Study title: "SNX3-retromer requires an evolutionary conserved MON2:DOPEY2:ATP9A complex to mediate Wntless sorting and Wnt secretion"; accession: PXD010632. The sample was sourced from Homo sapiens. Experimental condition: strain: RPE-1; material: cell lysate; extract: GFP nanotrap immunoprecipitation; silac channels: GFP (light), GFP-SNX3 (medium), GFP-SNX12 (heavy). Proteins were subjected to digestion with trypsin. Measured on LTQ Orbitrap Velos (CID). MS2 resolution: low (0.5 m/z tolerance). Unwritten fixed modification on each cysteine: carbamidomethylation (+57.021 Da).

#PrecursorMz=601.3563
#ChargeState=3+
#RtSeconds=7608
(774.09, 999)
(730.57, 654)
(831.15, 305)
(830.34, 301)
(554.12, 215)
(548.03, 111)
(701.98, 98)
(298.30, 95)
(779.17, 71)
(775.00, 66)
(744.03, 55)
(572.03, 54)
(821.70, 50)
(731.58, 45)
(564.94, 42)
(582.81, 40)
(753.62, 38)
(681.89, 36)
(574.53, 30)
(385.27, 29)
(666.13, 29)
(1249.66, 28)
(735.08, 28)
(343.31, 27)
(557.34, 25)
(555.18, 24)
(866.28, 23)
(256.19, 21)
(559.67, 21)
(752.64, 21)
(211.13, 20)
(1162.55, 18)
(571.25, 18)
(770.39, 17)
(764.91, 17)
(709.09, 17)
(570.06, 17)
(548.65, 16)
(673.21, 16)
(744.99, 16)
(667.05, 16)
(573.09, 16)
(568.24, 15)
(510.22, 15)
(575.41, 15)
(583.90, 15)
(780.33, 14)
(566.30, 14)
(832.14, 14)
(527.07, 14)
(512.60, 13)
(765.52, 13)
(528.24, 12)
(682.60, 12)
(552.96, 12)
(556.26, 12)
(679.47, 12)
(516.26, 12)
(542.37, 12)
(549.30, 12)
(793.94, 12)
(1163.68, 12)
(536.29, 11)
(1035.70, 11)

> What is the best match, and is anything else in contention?
AALSGANVLTLIEK(+8.01)DIR(+10.01)
Match probability: 0.99

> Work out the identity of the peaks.
  256.19 b3
  298.30 y2
  343.31 b4
  548.03 y15-H2O+++
  554.12 y15+++ or b12-H2O++
  557.34 a7
  701.98 y12++
  730.57 y13++
  744.03 b15-H2O++
  774.09 y14++
  821.70 y15-H2O++
  830.34 y15++
  866.28 y16++

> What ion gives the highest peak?
m/z 774.09 is due to y14++, that is, the last 14 residues (SGANVLTLIEKDIR), charge 2+.